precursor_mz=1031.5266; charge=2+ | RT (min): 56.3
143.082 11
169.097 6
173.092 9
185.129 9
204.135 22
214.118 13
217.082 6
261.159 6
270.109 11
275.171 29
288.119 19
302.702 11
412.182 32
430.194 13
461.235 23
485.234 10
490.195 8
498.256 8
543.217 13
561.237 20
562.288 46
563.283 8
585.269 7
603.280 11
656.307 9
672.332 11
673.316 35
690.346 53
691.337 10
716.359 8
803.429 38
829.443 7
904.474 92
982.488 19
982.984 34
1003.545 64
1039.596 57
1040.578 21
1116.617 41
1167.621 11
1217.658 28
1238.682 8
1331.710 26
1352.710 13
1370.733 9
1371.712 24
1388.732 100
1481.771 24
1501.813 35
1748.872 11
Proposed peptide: AAATDMLGNTLVTIQTGEAGK (0.99)
Theoretical neutral mass: 2061.0412 Da
Error: -1.2 ppm
Share of listed intensity explained: 73%
Bond coverage: 16 of 20
Measured neutral mass: 2061.039 Da
Order not shown by the fragments: T4-D5, G17-E18, G20-K21
Peak labels: {"y14": 1388.732, "y9": 904.474, "y10": 1003.545, "y7": 690.346, "y6": 562.288, "y11": 1116.617, "y8": 803.429, "y15": 1501.813, "y7-NH3": 673.316, "b5-H2O": 412.182, "y3": 275.171, "y12": 1217.658, "y13": 1331.710, "y14-NH3": 1371.712, "y5": 461.235, "y2": 204.135, "b6": 561.237, "internal ATD": 288.119, "b3": 214.118, "b6-H2O": 543.217, "b5": 430.194, "internal ATD-H2O": 270.109, "b2": 143.082, "y7-H2O": 672.332, "b7-H2O": 656.307, "internal AT": 173.092, "y14-H2O": 1370.733, "internal TD": 217.082}

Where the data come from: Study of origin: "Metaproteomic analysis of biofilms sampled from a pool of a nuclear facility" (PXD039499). Sample details: organism: biofilm bacterial community (Sphingomonas, Caulobacter, Acidovorax); material: biofilm scraped from pool wall; setting: storage pool for radioactive materials in a nuclear facility. For digestion, trypsin was used. Spectra from Q Exactive HF.